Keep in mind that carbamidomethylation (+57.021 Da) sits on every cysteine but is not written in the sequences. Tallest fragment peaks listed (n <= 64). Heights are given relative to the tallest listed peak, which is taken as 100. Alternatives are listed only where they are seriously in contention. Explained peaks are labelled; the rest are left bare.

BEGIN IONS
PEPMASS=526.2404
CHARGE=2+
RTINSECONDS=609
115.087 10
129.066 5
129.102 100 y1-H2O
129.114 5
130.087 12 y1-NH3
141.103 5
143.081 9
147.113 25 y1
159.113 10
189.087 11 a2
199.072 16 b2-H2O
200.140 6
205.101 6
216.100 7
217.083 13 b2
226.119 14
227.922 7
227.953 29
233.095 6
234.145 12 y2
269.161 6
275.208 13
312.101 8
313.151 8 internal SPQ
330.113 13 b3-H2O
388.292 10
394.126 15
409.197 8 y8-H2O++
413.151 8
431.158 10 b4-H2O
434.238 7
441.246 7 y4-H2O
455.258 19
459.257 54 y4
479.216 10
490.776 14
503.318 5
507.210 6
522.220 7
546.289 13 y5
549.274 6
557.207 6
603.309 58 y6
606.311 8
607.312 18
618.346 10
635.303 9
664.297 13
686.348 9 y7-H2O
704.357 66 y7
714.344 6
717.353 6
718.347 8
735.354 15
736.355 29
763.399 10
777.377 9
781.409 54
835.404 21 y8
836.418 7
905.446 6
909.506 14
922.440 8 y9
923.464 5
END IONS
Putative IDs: {"ESMTGSPQSK": "secure"}
Modified residues: none | Formula: C41H70N12O18S | Theoretical neutral mass: 1050.4652 Da | Matched intensity: 49% | Observed mass: 1050.466 Da | Order not shown by the fragments: P7-Q8

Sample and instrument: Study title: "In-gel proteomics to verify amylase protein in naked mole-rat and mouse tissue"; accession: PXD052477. Species listed for the study: Mus musculus and Heterocephalus glaber. Recorded for this sample: extract: in-gel tryptic digest. Enzyme: trypsin. Data were collected with HCD fragmentation on Orbitrap Exploris 480.